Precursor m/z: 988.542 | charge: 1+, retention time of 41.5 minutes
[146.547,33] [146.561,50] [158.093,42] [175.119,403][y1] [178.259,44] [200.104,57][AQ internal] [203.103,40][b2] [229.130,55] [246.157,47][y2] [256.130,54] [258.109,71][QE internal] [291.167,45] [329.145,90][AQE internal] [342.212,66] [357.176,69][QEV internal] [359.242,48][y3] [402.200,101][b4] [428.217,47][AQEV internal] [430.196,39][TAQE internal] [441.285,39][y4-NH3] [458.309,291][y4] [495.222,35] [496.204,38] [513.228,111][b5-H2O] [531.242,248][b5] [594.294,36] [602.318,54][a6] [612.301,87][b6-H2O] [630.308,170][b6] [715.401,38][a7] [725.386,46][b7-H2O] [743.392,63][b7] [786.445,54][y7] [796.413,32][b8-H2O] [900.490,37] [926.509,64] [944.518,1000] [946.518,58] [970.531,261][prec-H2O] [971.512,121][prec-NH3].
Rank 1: TTAQEVLAR - very strong, 99%
Modifications: none
Chemical formula: C41H73N13O15
Cleavages seen: 6 of 8

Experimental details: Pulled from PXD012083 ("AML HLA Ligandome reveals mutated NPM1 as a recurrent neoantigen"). Organism: Homo sapiens. Cell lysis, HLA class I capture with W6/32 or HLA-DR capture with L243 on Protein A Sepharose, acetic acid elution, MWCO filtration, C18 StageTip desalting; nanoLC-MS/MS on in-house C18 columns, Orbitrap Elite (patients) or Fusion Lumos (cell lines). Experimental condition: clinical group: acute myeloid leukemia; extract: HLA-bound peptides (immunoprecipitation). Peptides analyzed as is, no protease digest. The technique used to fragment the peptides was HCD.